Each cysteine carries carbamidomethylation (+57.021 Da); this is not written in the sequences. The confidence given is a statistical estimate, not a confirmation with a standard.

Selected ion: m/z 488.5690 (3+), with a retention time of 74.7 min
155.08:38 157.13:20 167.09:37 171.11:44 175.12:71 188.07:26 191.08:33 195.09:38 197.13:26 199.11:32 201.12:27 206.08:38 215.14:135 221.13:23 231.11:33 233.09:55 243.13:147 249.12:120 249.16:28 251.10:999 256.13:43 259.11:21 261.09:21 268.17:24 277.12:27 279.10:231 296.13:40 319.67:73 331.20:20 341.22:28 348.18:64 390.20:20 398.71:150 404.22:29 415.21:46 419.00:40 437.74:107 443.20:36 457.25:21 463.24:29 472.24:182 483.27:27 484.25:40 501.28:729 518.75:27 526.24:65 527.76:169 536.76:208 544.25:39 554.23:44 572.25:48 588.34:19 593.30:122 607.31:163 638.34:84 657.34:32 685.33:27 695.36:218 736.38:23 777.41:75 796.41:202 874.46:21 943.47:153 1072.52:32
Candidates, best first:
1. DYIEFTGHPTQR (0.99)
Modifications: none; Chemical formula: C65H94N18O21; Calculated monoisotopic mass: 1462.6841 Da; Bond coverage: 9 of 11; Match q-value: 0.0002; From protein: cysteine desulfurase (nifS2, O66947); Location: 290-301; Organism: Aquifex aeolicus; Observed mass: 1462.685 Da; Order not shown by the fragments: D1-Y2, T10-Q11
Identified fragments:
167.09: GH-CO internal
171.11: PT-CO internal
175.12: y1
195.09: GH internal
199.11: PT internal
215.14: IE-CO internal
221.13: FT-CO internal
231.11: FT-H2O internal
243.13: IE internal
249.12: FT internal
251.10: a2
259.11: EF-H2O internal
261.09: b2-H2O
277.12: EF internal
279.10: b2
296.13: TGH internal
319.67: y5(2+)
348.18: y6(2+)
390.20: IEF internal
398.71: y7(2+)
404.22: y3
443.20: FTGH internal
463.24: y8-H2O(2+)
472.24: y8(2+)
483.27: y4-H2O
484.25: y4-NH3
501.28: y4
527.76: y9-H2O(2+)
536.76: y9(2+)
593.30: y10(2+)
638.34: y5
695.36: y6
796.41: y7
943.47: y8
1072.52: y9

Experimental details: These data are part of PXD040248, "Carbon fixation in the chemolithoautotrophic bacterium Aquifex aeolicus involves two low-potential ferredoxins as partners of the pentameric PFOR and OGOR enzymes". Sample origin: Aquifex aeolicus. Experimental condition: strain: VF5; material: cells; medium: SME mineral medium with thiosulfate under H2/CO2; time: late exponential phase; extract: total protein extract (5% SDS), S-Trap digestion. Digestion protease: trypsin. Instrument and fragmentation method: Q Exactive, HCD.